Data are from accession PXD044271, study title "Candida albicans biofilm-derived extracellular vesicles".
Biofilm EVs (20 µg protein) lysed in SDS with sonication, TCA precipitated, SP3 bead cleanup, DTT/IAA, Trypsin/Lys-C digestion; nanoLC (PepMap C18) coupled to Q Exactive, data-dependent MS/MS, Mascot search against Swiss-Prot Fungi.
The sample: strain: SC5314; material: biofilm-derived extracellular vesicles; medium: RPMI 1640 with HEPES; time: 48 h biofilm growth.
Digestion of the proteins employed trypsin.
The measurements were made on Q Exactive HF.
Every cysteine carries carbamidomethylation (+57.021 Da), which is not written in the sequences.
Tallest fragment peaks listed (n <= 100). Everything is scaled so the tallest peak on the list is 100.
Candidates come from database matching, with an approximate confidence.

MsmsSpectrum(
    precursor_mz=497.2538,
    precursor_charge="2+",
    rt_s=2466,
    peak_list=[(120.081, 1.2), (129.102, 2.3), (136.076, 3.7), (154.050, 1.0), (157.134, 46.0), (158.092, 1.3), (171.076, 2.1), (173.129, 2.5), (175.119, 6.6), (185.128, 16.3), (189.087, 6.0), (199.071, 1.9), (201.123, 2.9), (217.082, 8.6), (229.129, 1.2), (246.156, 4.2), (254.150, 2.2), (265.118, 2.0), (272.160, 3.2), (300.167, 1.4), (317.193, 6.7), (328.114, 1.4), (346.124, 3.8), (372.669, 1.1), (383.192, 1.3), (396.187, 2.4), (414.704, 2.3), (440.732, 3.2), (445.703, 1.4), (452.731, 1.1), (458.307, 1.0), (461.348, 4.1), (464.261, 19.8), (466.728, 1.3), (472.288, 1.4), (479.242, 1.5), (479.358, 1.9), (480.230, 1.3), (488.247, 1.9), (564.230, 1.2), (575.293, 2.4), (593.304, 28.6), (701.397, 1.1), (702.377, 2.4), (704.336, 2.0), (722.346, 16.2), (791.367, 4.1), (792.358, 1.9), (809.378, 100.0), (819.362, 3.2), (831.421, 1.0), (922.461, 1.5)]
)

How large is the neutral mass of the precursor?
Evaluating 2 × (m/z − 1.00728) gives 992.493 Da.

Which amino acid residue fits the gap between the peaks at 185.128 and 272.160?
Delta = 87.032; match: serine (S) (residue mass 87.032).

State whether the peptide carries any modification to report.
No, none.

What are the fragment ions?
175.12 y1, 246.16 y2, 317.19 y3, 464.26 y4, 593.30 y5, 722.35 y6, 809.38 y7, 922.46 y8, 185.13 b2, 272.16 b3, 158.09 y1-NH3, 229.13 y2-NH3, 300.17 y3-NH3, 575.29 y5-H2O, 704.34 y6-H2O, 791.37 y7-H2O, 792.36 y7-NH3, 396.19 y7-H2O 2+, 452.73 y8-H2O 2+, 254.15 b3-H2O, 383.19 b4-H2O, 157.13 a2, 488.25 p-H2O 2+, 173.13 int LS-CO, 189.09 int SE-CO, 199.07 int SE-H2O, 201.12 int LS, 217.08 int SE, 328.11 int SEE-H2O, 346.12 int SEE, 120.08 Imm-F

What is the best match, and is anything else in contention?
ALSEEFAAR
Confidence: very high
Alternative assignments: n/a

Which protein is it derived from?
Citrate synthase (CIT1, A0A1D8PSH3), residues 135 to 143.

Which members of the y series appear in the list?
y1, y2, y3, y4, y5, y6, y7 and y8.